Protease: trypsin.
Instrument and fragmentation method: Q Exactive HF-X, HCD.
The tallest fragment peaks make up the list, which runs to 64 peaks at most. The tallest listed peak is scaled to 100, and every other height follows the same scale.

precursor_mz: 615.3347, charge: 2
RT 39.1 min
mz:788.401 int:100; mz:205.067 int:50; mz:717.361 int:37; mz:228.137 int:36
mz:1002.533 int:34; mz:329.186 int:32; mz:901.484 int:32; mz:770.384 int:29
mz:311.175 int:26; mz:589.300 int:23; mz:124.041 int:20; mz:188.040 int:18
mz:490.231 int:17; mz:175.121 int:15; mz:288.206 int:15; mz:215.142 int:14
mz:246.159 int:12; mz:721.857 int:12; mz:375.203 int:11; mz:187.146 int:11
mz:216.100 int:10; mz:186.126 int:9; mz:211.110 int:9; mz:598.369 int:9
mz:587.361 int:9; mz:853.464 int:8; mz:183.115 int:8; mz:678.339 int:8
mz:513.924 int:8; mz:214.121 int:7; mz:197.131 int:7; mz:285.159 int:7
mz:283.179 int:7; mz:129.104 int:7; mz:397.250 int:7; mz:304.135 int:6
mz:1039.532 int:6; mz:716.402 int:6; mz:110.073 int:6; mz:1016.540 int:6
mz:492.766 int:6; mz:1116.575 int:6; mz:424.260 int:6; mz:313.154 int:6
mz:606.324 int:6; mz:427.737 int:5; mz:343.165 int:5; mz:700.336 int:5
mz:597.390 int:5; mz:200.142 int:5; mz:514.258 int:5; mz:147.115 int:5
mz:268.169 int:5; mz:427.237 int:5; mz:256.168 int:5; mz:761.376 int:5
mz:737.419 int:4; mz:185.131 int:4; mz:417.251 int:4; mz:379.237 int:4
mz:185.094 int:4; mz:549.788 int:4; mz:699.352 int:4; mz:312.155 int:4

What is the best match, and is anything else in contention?
LNTLAQVDEAR (99%)

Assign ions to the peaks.
- y7, 788.401
- y6, 717.361
- b2, 228.137
- y9, 1002.533
- b3, 329.186
- y8, 901.484
- y7-H2O, 770.384
- b3-H2O, 311.175
- y5, 589.300
- y4, 490.231
- y1, 175.121
- int. TL, 215.142
- y2, 246.159
- y3, 375.203
- int. TL-CO, 187.146
- int. NT, 216.100
- b2-NH3, 211.110
- int. TL-H2O, 197.131
- y9-H2O(2+), 492.766
- y10, 1116.575
- b4-H2O, 424.260
- precursor-H2O(2+), 606.324
- int. QVD, 343.165
- y6-NH3, 700.336
- a2, 200.142
- int. LA, 185.131
- y10-H2O(2+), 549.788
- y6-H2O, 699.352
Further peaks fit a co-eluting peptide: GM(+15.99)VPSGASTGEHEAVELR (3+, m/z 614.97): b2 205.067, y2 288.206, b3 304.135, y3 417.251, y5 587.361, y6 716.402, y7 853.464, y9 1039.532